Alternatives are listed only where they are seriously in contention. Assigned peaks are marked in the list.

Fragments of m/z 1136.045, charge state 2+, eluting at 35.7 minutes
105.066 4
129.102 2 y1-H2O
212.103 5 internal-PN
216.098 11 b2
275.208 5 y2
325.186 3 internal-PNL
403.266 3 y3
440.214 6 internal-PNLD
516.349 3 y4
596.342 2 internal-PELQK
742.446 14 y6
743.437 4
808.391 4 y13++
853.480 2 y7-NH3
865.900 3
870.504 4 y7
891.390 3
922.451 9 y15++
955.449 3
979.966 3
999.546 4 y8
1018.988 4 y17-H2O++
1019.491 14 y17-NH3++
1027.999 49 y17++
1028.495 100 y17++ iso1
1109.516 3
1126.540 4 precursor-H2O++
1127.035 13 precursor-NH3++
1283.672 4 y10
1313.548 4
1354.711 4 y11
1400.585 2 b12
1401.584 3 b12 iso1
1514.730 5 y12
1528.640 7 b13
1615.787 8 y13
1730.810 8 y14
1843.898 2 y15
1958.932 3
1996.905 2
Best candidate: SQPNLDTC(cam)AFHEQPELQKK isolated at M+1
Confidence: 0.75
Next best: SQPN(deam)LDTC(cam)AFHEQPELQKK, probability 0.15

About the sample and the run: organism=Homo sapiens. Protein digestion was performed with trypsin. Fragmentation: HCD.